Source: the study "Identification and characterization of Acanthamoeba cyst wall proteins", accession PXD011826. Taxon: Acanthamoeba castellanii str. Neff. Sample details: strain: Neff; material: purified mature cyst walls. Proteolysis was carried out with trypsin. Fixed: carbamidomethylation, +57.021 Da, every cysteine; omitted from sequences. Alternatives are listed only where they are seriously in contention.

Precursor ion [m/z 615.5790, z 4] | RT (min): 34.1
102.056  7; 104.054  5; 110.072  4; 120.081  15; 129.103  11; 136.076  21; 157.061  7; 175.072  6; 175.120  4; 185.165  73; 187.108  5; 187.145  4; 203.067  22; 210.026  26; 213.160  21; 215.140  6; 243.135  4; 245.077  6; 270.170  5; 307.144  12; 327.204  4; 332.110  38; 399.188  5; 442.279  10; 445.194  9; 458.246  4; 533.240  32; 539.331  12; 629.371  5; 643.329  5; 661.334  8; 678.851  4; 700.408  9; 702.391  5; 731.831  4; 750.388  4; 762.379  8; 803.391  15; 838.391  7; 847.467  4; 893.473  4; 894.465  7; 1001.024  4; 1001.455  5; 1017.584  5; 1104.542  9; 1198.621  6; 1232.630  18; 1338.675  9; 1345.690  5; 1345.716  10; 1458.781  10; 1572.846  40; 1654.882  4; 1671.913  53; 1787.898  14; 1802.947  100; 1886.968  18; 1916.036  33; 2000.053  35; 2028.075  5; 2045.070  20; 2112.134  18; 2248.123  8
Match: LVSDEIMVNLIKDNLTKPECK, 99%
Modified residues: only the fixed ones
Theoretical neutral mass: 2458.2811 Da
Matched intensity: 65%
Backbone bonds with an ion: 13 of 20
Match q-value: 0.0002
Protein match: Adenylate kinase (ACA1_391490, L8GQ47)
Location: 64-84
Protein's organism: Acanthamoeba castellanii
Order taken from the database: L1-V2, S3-D4, N9-L10, D13-L15, P18-E19, C20-K21
Peak identities: y2 307.144; y4 533.240; y5 661.334; y6 762.379; y9 1104.542; y10 1232.630; y11 1345.716; y13 1572.846; y14 1671.913; y15 1802.947; y16 1916.036; y17 2045.070; b2 213.160; y1-H2O 129.103; y5-H2O 643.329; y14-NH3 1654.882; y15-NH3 2+ 893.473; a2 185.165; internal SD-CO 175.072; internal VS 187.108; internal LT-CO 187.145; internal SD 203.067; internal LT 215.140; internal EI 243.135; internal DE 245.077; internal VNL 327.204; internal SDE 332.110; internal SDEI 445.194; internal IMVN 458.246; immonium E 102.056; immonium M 104.054